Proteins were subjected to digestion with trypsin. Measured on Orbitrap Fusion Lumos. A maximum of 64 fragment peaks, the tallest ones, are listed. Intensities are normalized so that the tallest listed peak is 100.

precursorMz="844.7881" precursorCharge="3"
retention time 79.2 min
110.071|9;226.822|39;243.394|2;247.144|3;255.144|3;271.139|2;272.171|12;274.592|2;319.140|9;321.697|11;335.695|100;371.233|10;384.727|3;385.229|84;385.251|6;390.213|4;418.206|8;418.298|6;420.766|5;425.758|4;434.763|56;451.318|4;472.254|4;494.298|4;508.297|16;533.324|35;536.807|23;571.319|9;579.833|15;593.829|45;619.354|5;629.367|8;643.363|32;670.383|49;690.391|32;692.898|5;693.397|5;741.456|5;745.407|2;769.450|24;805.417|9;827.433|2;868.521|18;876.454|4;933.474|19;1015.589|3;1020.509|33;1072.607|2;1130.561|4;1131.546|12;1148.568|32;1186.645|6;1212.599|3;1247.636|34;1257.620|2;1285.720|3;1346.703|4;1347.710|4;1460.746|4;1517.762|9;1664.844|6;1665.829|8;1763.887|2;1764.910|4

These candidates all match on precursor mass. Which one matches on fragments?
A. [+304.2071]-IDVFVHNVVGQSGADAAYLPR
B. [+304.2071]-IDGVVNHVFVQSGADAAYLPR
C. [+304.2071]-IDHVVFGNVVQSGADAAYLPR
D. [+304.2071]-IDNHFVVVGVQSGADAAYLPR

Candidate C.

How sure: almost certain, 99%
Identified fragments: immonium H at 110.071, internal VF at 247.144, y2-NH3 at 255.144, internal GNV at 271.139, y2 at 272.171, internal FGN at 319.140, b3 2+ at 335.695, b4 2+ at 385.229, y3 at 385.251, internal VFGN at 418.206, b1 at 418.298, b5-H2O 2+ at 425.758, b5 2+ at 434.763, b6 2+ at 508.297, b2 at 533.324, b7 2+ at 536.807, b8 2+ at 593.829, y5 at 619.354, b9 2+ at 643.363, b3 at 670.383, y6 at 690.391, b10 2+ at 692.898, b10 2+ isotope at 693.397, a4 at 741.456, b4 at 769.450, y7 at 805.417, b5 at 868.521, y8 at 876.454, y9 at 933.474, b6 at 1015.589, y10 at 1020.509, b7 at 1072.607, y11-H2O at 1130.561, y11-NH3 at 1131.546, y11 at 1148.568, b8 at 1186.645, y12 at 1247.636, b9 at 1285.720, y13 at 1346.703, y13 isotope at 1347.710, y14 at 1460.746, y15 at 1517.762, y16 at 1664.844, y17 at 1763.887